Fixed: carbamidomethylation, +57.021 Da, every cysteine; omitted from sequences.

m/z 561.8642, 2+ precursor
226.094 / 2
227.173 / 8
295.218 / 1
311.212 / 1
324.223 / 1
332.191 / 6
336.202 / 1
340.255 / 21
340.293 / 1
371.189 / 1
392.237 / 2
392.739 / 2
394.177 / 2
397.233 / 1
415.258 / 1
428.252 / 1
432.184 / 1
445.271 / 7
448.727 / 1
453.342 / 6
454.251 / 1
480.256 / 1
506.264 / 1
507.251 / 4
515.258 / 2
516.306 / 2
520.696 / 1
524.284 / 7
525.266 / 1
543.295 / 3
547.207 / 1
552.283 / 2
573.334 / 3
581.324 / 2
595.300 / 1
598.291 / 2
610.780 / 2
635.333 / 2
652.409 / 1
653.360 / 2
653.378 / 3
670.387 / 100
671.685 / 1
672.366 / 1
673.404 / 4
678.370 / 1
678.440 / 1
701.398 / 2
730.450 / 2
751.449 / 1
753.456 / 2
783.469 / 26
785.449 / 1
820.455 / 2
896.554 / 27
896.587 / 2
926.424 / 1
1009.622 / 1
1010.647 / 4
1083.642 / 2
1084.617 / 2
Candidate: ILLIPGALGQK (confidence 99%)
Formula: C53H95N13O13 | Monoisotopic mass: 1121.7172 Da | Mass error: -3.0 ppm | Protein's organism: Caulobacter vibrioides | Observed mass: 1121.714 Da
Peak identities: 227.173: b2, 332.191: y3, 340.255: b3, 392.237: y8++, 428.252: y4-NH3, 445.271: y4, 453.342: b4, 516.306: y5, 573.334: y6, 653.360: y7-NH3, 670.387: y7, 678.440: b7, 783.469: y8, 896.554: y9, 1009.622: y10

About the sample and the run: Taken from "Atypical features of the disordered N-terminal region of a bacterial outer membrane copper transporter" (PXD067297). Material from Caulobacter vibrioides NA1000 was analysed. Periplasmic/OM extraction with Zwittergent, FASP digestion with trypsin or trypsin/Glu-C, nanoElute C18 column, timsTOF Pro PASEF, Mascot search. Sample conditions: strain: NA1000; medium: PYE. The proteins underwent trypsin digestion. What were the spectra measured on? timsTOF Pro.